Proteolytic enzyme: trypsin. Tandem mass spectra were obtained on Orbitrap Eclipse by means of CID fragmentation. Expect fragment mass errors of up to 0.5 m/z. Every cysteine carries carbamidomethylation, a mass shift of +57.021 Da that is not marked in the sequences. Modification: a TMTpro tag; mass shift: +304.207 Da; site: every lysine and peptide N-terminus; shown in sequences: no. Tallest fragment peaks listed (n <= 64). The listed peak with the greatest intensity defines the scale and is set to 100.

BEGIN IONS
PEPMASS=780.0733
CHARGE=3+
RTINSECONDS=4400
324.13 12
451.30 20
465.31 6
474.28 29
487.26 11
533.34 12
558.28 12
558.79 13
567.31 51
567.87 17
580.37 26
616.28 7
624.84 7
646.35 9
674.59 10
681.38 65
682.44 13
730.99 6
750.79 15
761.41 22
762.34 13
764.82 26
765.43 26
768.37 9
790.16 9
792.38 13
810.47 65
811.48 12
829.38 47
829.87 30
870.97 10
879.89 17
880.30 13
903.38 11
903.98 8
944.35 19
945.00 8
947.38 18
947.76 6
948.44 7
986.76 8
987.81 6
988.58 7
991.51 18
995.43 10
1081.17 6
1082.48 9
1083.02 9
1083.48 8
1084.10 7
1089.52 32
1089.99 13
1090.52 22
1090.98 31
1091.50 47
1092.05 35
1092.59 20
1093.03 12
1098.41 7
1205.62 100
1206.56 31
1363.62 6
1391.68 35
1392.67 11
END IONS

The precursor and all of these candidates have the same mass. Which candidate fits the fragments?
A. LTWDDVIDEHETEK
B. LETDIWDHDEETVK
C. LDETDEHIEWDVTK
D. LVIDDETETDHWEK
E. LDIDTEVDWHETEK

E (LDIDTEVDWHETEK).

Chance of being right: 99%
Peak annotations:
451.30 → y1
580.37 → y2
681.38 → y3
810.47 → y4
947.38 → y5
474.28 → y5^2
567.31 → y6^2
624.84 → y7^2
674.59 → y8^2
903.38 → y12^2
533.34 → b2
646.35 → b3
761.41 → b4
991.51 → b6
1205.62 → b8
1391.68 → b9
764.82 → b10^2
829.38 → b11^2
879.89 → b12^2
944.35 → b13^2
792.38 → y4-H2O
870.97 → b12-H2O^2
682.44 → y3 13C
762.34 → b4 13C
811.48 → y4 13C
1206.56 → b8 13C
1392.67 → b9 13C